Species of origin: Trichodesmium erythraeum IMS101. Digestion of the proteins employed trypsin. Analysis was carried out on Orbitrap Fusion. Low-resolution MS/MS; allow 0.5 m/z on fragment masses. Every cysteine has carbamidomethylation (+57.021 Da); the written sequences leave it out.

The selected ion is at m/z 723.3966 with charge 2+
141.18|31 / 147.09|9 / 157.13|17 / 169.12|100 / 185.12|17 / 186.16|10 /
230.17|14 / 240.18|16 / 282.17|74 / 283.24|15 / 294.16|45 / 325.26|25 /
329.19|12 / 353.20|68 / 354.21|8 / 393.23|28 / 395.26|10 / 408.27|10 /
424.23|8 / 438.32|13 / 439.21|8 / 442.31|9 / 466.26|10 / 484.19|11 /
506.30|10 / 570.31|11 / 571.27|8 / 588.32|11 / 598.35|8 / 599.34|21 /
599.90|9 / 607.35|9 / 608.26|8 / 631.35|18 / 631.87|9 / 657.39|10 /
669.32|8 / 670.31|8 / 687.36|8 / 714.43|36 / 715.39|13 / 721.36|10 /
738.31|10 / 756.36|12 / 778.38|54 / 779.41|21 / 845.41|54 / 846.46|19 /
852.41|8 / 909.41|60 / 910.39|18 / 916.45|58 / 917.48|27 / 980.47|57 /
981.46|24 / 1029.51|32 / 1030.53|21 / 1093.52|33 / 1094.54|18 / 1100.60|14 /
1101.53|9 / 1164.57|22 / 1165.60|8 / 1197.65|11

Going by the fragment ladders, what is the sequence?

For the precursor at m/z 723.3966 in charge state 2+, the neutral mass is 1444.779 Da.

y ions in order from the C-terminus, measured from water plus a proton (19.018):
y1 147.09: +128.07 = K/Q
y2 294.16: +147.07 = maybe F, or M(+15.99)
y3 393.23: +99.07 = V
y4 506.30: +113.07 = L/I
y5 607.35: +101.05 = T
y6 721.36: +114.01 = N
y7 778.38: +57.02 = G
y8 909.41: +131.03 = M
y9 980.47: +71.06 = A
y10 1093.52: +113.05 = L/I
y11 1164.57: +71.05 = A
Between the last y ion and the whole peptide (MH+): 281.22 = a stretch of undetermined residues

From the N-terminus, the b series, with one proton (1.007) as its origin:
b2 185.12: +184.11 = a mass that would fit A + L/I, or P + S
b3 282.17: +97.05 = P
b4 353.20: +71.03 = A
b5 466.26: +113.06 = L/I

Combined: [gap 184.11]PALAMGNTLV[gap 147.07](K/Q). These steps give only the mass of each gap. Each L may be isoleucine.

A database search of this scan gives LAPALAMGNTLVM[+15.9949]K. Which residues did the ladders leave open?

LA accounts for the 184.11 gap (calc. 184.121).
M[+15.9949] accounts for the 147.07 gap (calc. 147.035).
The peptide's calculated mass is 1444.778 Da.

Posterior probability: 99%
Interpreted peaks:
147.09,y1
157.13,a2
185.12,b2
282.17,b3
294.16,y2
325.26,a4
353.20,b4
354.21,b4 iso1
393.23,y3
438.32,a5
466.26,b5
506.30,y4
607.35,y5
631.35,y12^2
714.43,precursor-H2O^2
721.36,y6
778.38,y7
779.41,y7 iso1
909.41,y8
910.39,y8 iso1
980.47,y9
981.46,y9 iso1
1093.52,y10
1094.54,y10 iso1
1164.57,y11
1165.60,y11 iso1